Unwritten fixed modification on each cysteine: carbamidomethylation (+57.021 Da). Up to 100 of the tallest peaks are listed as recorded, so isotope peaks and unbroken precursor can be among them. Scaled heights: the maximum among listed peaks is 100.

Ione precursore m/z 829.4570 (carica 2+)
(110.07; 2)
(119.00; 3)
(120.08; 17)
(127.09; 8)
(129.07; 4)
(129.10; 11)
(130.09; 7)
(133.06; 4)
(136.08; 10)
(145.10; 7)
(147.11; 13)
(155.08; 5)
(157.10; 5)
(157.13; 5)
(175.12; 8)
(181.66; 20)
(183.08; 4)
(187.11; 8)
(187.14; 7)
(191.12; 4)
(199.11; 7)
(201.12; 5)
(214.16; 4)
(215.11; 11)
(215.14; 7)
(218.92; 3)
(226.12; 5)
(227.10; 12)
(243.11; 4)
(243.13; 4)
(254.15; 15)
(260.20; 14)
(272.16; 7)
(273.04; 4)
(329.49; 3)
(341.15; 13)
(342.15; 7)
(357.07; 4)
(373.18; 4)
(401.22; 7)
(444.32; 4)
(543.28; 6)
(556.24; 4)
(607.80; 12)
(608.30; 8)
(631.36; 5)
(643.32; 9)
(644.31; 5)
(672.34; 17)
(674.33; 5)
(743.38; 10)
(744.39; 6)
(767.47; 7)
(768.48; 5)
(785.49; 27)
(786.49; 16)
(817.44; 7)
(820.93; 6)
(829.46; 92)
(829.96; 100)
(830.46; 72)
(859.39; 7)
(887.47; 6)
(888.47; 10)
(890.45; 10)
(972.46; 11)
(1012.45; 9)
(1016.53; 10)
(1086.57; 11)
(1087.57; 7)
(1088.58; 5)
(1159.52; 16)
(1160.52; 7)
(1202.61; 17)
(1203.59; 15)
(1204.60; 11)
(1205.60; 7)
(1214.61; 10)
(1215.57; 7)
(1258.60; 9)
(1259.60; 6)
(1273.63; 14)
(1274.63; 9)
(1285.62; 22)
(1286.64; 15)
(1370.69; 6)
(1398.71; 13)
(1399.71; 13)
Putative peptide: DDLTREELLEALLK (high)
Elemental formula: C72H124N18O26
Calculated monoisotopic mass: 1656.8934 Da
Matched intensity: 45%
Bonds covered: 7 of 13
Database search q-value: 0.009
Protein's organism: Mycobacterium tuberculosis
Residues whose order the peaks leave open: D1-E7
Identified fragments: 129.10 (y(1)-H2O) | 130.09 (y(1)-NH3) | 147.11 (y(1)) | 260.20 (y(2)) | 444.32 (y(4)) | 543.28 (b(9)²⁺) | 607.80 (b(10)²⁺) | 608.30 (b(10)²⁺+i) | 643.32 (b(11)²⁺) | 820.93 (precursor-NH3²⁺) | 829.46 (precursor²⁺) | 829.96 (precursor²⁺+i) | 830.46 (precursor²⁺+2i) | 859.39 (b(7)) | 972.46 (b(8)) | 1214.61 (b(10)) | 1285.62 (b(11)) | 1286.64 (b(11)+i) | 1398.71 (b(12)) | 1399.71 (b(12)+i)

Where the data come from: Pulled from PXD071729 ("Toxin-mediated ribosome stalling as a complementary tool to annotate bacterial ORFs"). The sample material stems from Mycobacterium tuberculosis H37Rv. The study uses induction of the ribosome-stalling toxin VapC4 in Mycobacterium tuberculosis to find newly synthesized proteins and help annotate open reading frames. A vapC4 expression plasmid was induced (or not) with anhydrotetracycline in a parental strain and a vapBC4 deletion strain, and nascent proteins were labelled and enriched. Cleavage enzyme: trypsin. Which instrument? Orbitrap Eclipse.